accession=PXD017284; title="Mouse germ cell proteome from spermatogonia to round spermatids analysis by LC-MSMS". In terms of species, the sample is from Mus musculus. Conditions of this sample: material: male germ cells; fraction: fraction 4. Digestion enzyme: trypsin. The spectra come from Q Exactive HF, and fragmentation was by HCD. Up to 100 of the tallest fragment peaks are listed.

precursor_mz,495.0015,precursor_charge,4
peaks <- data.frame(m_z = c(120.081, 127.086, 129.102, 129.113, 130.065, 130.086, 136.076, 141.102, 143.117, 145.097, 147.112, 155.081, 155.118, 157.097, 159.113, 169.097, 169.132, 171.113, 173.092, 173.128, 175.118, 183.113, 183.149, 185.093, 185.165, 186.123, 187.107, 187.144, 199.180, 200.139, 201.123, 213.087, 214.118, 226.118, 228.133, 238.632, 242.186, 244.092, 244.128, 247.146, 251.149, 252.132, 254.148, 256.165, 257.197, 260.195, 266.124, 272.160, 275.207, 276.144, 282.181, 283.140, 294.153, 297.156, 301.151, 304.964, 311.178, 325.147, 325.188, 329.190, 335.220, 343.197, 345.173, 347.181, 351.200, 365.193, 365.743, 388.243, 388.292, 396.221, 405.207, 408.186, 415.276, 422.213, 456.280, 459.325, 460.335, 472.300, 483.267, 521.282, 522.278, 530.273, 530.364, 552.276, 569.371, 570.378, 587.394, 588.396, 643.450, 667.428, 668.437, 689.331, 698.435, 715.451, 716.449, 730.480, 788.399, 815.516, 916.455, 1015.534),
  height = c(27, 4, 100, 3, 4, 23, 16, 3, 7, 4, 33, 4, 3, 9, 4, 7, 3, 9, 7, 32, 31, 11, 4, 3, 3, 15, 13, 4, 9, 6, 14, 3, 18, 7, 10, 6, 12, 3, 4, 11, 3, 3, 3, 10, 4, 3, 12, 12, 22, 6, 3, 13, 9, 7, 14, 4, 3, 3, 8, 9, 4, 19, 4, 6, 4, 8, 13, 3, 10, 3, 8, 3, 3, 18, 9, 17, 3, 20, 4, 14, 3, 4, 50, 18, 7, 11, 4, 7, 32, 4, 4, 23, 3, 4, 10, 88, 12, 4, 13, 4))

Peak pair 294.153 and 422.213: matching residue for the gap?
Taking the difference yields 128.060, in agreement with glutamine (Q), residue mass 128.059.

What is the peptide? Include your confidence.
GVHQVPTENVQVHFTER
Est. probability: 0.99

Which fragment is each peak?
y1 at 175.118, y3 at 405.207, y4 at 552.276, y5 at 689.331, y5(2+) at 345.173, y6 at 788.399, y7 at 916.455, y8 at 1015.534, b2 at 157.097, b3 at 294.153, b4 at 422.213, b5 at 521.282, b3-H2O at 276.144, a2 at 129.102, int. QVP at 325.188, int. VHQ at 365.193, imm(F) at 120.081, imm(R) at 129.113

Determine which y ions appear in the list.
y1, y3, y4, y5, y6, y7 and y8.

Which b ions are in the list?
b2, b3, b4 and b5.